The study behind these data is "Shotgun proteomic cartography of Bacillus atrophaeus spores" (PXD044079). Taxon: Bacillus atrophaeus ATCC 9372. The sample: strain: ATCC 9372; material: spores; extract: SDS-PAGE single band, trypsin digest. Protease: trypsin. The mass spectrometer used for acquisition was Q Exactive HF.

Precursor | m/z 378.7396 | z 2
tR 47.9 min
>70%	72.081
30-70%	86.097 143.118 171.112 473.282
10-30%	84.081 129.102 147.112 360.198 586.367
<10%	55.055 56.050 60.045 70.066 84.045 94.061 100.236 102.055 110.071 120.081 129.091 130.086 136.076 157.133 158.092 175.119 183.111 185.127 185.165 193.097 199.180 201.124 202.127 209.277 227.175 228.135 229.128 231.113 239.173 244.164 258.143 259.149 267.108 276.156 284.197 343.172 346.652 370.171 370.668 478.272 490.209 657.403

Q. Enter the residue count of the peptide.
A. 7 residues in total.

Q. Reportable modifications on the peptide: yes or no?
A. Nope.

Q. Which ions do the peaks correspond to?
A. 72.08: imm(V), 86.10: imm(L/I), 143.12: a(2), 473.28: y(4), 171.11: b(2), 586.37: y(5), 360.20: y(3), 199.18: LL-CO internal, 657.40: y(6), 175.12: y(1), 227.18: LL internal, 157.13: AL-CO internal, 284.20: b(3), 343.17: y(3)-NH3, 158.09: y(1)-NH3, 185.13: AL internal, 229.13: y(2)-NH3, 228.14: LN internal

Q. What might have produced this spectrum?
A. VALLNAR, probability 0.99

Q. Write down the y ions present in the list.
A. y1, y3, y4, y5 and y6.

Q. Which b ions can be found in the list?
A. b2 and b3.